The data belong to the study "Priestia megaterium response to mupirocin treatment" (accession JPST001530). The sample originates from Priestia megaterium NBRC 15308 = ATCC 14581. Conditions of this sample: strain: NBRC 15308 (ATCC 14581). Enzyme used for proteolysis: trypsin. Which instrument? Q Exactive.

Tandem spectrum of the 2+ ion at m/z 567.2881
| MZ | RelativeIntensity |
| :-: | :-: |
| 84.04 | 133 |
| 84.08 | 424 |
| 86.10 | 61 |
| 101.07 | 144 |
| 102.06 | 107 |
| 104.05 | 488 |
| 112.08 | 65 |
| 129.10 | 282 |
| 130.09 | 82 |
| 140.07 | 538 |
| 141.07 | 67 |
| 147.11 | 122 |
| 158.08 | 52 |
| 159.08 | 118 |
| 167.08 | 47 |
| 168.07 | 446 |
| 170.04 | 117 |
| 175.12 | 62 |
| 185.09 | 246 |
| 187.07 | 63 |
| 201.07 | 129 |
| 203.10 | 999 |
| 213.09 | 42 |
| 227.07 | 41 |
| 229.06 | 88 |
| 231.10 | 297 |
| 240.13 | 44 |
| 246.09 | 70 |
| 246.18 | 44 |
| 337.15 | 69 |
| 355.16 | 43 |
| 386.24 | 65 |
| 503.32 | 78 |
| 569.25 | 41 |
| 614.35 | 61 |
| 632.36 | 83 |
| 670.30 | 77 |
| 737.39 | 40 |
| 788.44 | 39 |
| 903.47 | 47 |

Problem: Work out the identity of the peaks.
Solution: y1 at 147.11; y2 at 246.18; y5 at 503.32; y6 at 632.36; y8 at 788.44; y9 at 903.47; b2 at 231.10; y1-18 at 129.10; y1-17 at 130.09; y4-18 at 386.24; y6-18 at 614.35; b2-18 at 213.09; a2 at 203.10; imm E-18 at 84.04; imm K-17 at 84.08; imm E at 102.06

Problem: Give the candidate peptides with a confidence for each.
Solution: TEDGVEVGTVK
Probability: 0.99

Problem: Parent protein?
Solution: Ribosome maturation factor RimM (rimM, A0A0B6AKI9), residues 111 to 121.

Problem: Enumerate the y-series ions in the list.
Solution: y1, y2, y5, y6, y8 and y9.

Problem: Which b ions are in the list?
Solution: b2.